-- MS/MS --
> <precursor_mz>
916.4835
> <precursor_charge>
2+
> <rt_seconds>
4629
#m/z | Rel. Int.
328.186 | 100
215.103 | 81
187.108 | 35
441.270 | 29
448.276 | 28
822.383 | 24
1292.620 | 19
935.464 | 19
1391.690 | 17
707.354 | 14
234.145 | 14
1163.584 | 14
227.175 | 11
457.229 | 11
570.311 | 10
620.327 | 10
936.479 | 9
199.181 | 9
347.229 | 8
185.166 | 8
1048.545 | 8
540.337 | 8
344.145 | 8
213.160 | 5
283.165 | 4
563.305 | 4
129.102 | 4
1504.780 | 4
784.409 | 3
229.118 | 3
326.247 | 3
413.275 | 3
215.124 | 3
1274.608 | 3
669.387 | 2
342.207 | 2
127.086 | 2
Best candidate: DVLIVEDIIDSGN(deam)TLSK
How sure: 0.99
Modified residues: deamidation on N13
Calculated monoisotopic mass: 1830.9462 Da
Explained intensity: 94%
Bond coverage: 14 of 16
Protein match: Hypoxanthine phosphoribosyltransferase (hpt, P0A9M2)
Fragment matches:
328.186	b3
215.103	b2
187.108	a2
441.270	b4
448.276	y4
822.383	y8
1292.620	y12
935.464	y9
1391.690	y13
707.354	y7
234.145	y2
1163.584	y11
227.175	int(LI)
457.229	int(IVED)
620.327	y6
199.181	int(LI-28)
347.229	y3
185.166	int(VL-28)
1048.545	y10
540.337	b5
344.145	int(VED)
213.160	int(VL)
563.305	y5
129.102	y1-18
1504.780	y14
784.409	b7
229.118	int(VE)
326.247	int(VLI)
413.275	a4
1274.608	y12-18
669.387	b6

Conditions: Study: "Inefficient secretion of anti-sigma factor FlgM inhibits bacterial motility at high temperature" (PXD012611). The analysed material came from Escherichia coli. Experimental condition: run type: fraction series; material: cells; pool: peptides of all growth temperatures (37°C and 42°C); extract: high pH reversed-phase peptide fraction. The peptides come from proteins digested with trypsin. Instrument of acquisition: Q Exactive.